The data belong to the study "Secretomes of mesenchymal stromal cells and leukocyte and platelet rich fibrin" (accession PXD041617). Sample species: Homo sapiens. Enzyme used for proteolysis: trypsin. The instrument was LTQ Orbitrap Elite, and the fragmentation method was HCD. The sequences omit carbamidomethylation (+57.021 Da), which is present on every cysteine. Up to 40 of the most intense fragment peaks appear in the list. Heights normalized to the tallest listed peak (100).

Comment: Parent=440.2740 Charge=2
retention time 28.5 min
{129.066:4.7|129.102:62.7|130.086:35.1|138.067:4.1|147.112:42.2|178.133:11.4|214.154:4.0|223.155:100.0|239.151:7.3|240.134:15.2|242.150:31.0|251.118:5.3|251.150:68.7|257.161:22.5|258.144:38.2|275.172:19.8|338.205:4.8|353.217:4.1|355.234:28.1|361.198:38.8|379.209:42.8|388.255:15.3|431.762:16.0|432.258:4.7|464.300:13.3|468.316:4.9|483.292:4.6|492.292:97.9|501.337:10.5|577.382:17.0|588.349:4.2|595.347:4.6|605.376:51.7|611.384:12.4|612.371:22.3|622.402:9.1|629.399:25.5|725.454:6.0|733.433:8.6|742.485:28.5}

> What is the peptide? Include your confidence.
HIQLLQK
How sure: near certain, 99%

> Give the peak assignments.
y1-H2O	129.102
y1-NH3	130.086
y1	147.112
IQ-CO internal	214.154
a2	223.155
IQ internal	242.150
b2	251.150
y2-H2O	257.161
y2-NH3	258.144
y2	275.172
IQL internal	355.234
b3-H2O	361.198
b3	379.209
y3	388.255
prec-NH3 2+	431.762
a4	464.300
IQLL internal	468.316
QLLQ internal	483.292
b4	492.292
y4	501.337
a5	577.382
b5-NH3	588.349
b5	605.376
y5-NH3	612.371
y5	629.399
y6-NH3	725.454
b6	733.433
y6	742.485

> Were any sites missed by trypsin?
No, none.

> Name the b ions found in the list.
b2, b3, b4, b5 and b6.

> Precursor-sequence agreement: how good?
The m/z should be 440.2742 in theory, so the error is -0.4 ppm.